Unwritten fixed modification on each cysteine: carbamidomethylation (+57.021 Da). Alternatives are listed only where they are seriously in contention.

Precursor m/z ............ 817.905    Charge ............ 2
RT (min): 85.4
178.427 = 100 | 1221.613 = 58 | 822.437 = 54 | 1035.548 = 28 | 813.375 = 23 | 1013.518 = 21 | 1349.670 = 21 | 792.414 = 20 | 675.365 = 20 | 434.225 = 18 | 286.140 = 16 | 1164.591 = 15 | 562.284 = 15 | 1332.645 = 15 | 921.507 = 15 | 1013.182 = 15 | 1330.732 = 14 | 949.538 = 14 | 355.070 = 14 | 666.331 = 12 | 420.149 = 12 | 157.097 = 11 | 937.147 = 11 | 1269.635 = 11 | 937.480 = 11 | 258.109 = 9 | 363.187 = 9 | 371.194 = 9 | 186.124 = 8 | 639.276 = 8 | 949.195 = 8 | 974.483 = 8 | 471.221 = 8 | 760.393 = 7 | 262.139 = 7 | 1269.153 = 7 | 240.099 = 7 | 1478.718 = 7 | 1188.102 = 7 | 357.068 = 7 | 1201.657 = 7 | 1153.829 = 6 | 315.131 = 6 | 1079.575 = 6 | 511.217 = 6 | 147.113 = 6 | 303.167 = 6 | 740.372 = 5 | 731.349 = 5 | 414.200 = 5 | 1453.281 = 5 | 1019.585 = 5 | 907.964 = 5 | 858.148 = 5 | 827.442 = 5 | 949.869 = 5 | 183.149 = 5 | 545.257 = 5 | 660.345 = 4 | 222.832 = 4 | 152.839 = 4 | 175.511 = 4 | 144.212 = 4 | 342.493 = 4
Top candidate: (+43.01)-LEQGENVFLQATDK
Confidence: probable
Modified residues: carbamylation on the N-terminus | Elemental formula: C70H111N19O26 | Calculated mass: 1633.7948 Da | Bonds covered: 13 of 13 | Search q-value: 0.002 | Measured neutral mass: 1633.795 Da
What each peak is: 147.113 -> y1; 157.097 -> b1; 240.099 -> int EQ-18; 258.109 -> int EQ; 262.139 -> y2; 286.140 -> b2; 315.131 -> int EQG; 363.187 -> y3; 414.200 -> b3; 434.225 -> y4; 471.221 -> b4; 545.257 -> y5-17; 562.284 -> y5; 666.331 -> y12-18^2+; 675.365 -> y6; 731.349 -> y13-17^2+; 813.375 -> b7; 822.437 -> y7; 921.507 -> y8; 1035.548 -> y9; 1164.591 -> y10; 1221.613 -> y11; 1332.645 -> y12-17; 1349.670 -> y12; 1478.718 -> y13

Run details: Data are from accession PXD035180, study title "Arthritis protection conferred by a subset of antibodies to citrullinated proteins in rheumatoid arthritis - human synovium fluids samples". The origin of the sample is Homo sapiens. Synovial fluid from rheumatoid arthritis patients was subjected to immunoprecipitation with monoclonal anti-citrullinated protein antibodies (E4, L2, and the non-citrulline-binding mutant E4m) to identify captured proteins. Recorded for this sample: material: synovial fluid, immunoprecipitated; clinical group: rheumatoid arthritis. Proteins were subjected to digestion with trypsin. Acquired on Orbitrap Fusion Lumos with HCD.